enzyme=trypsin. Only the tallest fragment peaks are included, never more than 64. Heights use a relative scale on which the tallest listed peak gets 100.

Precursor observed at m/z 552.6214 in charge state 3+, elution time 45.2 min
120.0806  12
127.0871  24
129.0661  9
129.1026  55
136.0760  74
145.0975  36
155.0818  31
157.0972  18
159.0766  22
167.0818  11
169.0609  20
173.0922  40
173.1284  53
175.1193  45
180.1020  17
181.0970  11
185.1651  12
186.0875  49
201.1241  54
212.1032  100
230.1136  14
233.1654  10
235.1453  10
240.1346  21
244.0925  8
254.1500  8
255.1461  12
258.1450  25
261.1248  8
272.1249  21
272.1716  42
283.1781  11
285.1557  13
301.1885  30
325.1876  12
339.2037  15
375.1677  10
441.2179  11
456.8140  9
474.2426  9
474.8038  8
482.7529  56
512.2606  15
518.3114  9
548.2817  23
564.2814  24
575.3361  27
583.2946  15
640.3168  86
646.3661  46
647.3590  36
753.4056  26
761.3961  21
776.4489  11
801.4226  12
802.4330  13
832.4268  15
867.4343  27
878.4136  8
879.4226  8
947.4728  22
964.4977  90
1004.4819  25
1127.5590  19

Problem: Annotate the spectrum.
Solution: 175.1193 is y1 | 441.2179 is y3 | 512.2606 is y4 | 583.2946 is y5 | 640.3168 is y6 | 753.4056 is y7 | 964.4977 is y9 | 482.7529 is y9++ | 1127.5590 is y10 | 564.2814 is y10++ | 173.0922 is b2 | 230.1136 is b3 | 947.4728 is y9-NH3 | 474.2426 is y9-NH3++ | 155.0818 is b2-H2O | 212.1032 is b3-H2O | 145.0975 is a2 | 129.0661 is int GA | 159.0766 is int TG | 173.1284 is int VT-CO | 201.1241 is int VT | 240.1346 is int TGV-H2O | 258.1450 is int TGV | 261.1248 is int YP | 285.1557 is int NIG | 325.1876 is int PNI | 375.1677 is int YPN | 136.0760 is imm(Y)

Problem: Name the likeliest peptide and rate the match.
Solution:
1. ATGVTVYPNIGAAHER, confident, 99%
Another precursor seems to contribute: VGDADAGPVFR (2+), giving 157.0972 is b2 | 272.1249 is b3 | 518.3114 is y4 | 646.3661 is y6 | 761.3961 is y7 | 832.4268 is y8 | 1004.4819 is y10